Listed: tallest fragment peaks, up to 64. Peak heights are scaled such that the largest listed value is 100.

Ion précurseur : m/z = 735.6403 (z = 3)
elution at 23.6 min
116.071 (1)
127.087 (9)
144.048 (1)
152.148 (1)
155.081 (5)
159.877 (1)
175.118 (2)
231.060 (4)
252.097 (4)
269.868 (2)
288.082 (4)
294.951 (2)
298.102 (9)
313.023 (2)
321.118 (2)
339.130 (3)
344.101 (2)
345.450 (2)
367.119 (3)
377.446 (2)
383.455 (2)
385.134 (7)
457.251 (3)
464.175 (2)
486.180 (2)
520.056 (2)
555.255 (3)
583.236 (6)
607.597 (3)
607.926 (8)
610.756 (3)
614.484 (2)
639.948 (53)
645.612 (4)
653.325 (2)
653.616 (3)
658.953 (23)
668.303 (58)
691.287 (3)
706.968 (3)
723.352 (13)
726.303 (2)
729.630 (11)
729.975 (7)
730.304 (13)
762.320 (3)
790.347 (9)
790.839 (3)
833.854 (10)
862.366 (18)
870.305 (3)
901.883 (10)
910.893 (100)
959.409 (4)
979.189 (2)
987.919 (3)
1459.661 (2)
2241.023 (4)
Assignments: y16^2+ at 910.893, y11^2+ at 668.303, y17^3+ at 639.948, y18^3+ at 658.953, y15^2+ at 862.366, y6 at 723.352, precursor-H2O^3+ at 729.630, y16-H2O^2+ at 901.883, y14^2+ at 833.854, internal GP-CO at 127.087, b4 at 385.134, internal PPGSED at 583.236, internal GP at 155.081, y17^2+ at 959.409, b3 at 288.082, b2 at 231.060, y18^2+ at 987.919, y9^2+ at 555.255, y4 at 457.251, b4-H2O at 367.119, b9 at 870.305, internal PGSED at 486.180, b5-H2O at 464.175, y1 at 175.118
Matches:
* DDGPPGSEDPERDDHEGQPR - confident
Theoretical neutral mass: 2203.9002 Da
Precursor error: -0.5 ppm
Explained intensity: 75%
Cleavages seen: 10 of 19
Protein: Neurexophilin-3 (NXPH3, O95157)
Position in protein: 24-43
Precursor neutral mass: 2203.899 Da
Residues whose order the peaks leave open: S7-D9, P10-E11, R12-D14, H15-E16, G17-P19

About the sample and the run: The sample originates from Homo sapiens. The spectra were recorded with HCD fragmentation.